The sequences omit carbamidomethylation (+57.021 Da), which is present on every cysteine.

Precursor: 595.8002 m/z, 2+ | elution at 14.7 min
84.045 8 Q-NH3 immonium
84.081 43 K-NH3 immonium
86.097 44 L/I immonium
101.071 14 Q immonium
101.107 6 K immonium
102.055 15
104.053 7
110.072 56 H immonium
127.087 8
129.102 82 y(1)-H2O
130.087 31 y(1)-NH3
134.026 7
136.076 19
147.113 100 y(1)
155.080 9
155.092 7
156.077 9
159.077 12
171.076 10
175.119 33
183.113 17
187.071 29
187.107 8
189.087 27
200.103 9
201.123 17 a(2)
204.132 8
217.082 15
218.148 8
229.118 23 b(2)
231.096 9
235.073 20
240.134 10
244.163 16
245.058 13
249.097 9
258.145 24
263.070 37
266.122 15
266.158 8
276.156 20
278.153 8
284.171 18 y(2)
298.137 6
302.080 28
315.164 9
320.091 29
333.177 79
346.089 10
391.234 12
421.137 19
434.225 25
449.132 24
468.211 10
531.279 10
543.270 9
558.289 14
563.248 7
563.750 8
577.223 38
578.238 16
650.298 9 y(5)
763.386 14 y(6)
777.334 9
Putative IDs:
- IDAQINHDHK 99%
Explained intensity: 37%
Bonds covered: 5 of 9
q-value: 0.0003
Source protein: Cytochrome P450 (cyp-29a2, G5EC97)
Residues: 199-208
Measured neutral mass: 1189.586 Da

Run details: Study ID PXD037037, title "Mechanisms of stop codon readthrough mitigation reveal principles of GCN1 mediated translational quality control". Species in the dataset: Caenorhabditis elegans and Homo sapiens. Proteins were digested with trypsin. Run on Q Exactive HF, fragmented with HCD.